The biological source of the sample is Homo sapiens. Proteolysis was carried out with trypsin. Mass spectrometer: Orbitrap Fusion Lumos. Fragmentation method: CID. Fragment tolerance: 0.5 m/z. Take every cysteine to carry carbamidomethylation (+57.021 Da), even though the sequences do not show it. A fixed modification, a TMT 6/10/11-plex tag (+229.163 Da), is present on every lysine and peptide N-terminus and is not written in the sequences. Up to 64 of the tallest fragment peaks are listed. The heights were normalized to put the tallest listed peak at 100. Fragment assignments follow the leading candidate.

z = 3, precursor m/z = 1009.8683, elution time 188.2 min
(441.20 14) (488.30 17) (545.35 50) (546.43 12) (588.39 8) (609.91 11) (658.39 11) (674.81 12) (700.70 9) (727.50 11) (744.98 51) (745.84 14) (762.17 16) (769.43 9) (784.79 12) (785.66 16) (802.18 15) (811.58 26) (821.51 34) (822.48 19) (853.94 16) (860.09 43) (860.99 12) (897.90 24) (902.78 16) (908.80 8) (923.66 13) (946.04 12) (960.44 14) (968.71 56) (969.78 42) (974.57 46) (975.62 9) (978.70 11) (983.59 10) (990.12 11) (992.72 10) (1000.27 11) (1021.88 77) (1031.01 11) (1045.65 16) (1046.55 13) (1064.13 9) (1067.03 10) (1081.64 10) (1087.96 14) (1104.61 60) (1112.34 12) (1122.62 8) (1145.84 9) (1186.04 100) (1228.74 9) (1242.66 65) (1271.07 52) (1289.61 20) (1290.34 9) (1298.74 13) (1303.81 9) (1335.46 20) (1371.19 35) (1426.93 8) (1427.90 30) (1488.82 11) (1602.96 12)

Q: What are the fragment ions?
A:
- y4+, 488.30
- y5+, 545.35
- y6+, 658.39
- y7+, 821.51
- y8+, 968.71
- y9+, 1081.64
- b5+, 811.58
- b7+, 1045.65
- b9+, 1303.81
- b11+, 1488.82
- b11++, 744.98
- b14++, 923.66
- b18++, 1186.04
- b20++, 1271.07
- b21++, 1335.46
- b22++, 1371.19
- y15-H2O++, 853.94
- b16-H2O++, 1021.88
- y5+ M+1, 546.43
- y7+ M+1, 822.48
- y8+ M+1, 969.78
- b7+ M+1, 1046.55

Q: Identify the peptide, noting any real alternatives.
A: QILNLYAEENAIEDTIFYLGEALR
Conf.: almost certain, 99%

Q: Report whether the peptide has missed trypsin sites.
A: Missed sites: 0.

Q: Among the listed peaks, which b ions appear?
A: b5, b7, b9, b11, b14, b18, b20, b21 and b22.

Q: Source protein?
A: Tumor susceptibility gene 101 protein (TSG101, Q99816), residues 327 to 350.

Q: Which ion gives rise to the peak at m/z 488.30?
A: m/z 488.30 corresponds to y4+, i.e. the last 4 residues (EALR), charge 1+.